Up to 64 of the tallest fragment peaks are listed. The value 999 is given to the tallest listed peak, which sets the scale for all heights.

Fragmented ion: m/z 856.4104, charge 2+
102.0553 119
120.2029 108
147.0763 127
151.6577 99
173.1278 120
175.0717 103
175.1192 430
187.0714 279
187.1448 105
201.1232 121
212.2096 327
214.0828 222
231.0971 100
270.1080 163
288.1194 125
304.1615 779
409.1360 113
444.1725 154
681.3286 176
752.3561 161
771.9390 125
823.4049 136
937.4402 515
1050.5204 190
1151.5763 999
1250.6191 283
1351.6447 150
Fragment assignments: 175.12: y1 +R | 304.16: y2 +E | 681.33: y5 +YVD | 752.36: y6 +A | 823.40: y7 +A | 937.44: y8 +N | 1050.52: y9 +I | 1151.58: y10 +T | 1250.62: y11 +V | 175.07: b2 +SS | 214.08: b3-H2O | 444.17: b5-H2O | 147.08: a2 | 173.13: internal TV-CO | 187.07: internal GE | 201.12: internal TV | 231.10: internal ET | 270.11: internal GET-H2O | 288.12: internal GET | 102.06: imm E
Peptide: SSGETVTINAAYVDER, 0.99
Mods: none
Monoisotopic mass: 1710.8061 Da
Precursor mass error: +0.1 ppm
Cleavages seen: 10 of 15
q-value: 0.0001
Neutral mass: 1710.806 Da

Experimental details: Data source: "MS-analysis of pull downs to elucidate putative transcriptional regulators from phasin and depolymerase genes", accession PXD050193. The sample comes from Cupriavidus necator H16. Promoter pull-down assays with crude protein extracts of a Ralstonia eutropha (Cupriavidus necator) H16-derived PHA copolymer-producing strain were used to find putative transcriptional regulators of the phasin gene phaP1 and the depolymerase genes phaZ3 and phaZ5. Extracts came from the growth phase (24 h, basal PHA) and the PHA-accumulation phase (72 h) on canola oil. Sample conditions: strain: Re2058/pCB113 (derived from H16); material: promoter pull-down eluate from crude protein extract; medium: mineral salts medium with canola oil and urea; treatment: promoter DNA pull-down. Protein digestion was performed with trypsin. Data acquired on Q Exactive HF. Fragments with a clear isotope pattern were recalculated as singly charged ions.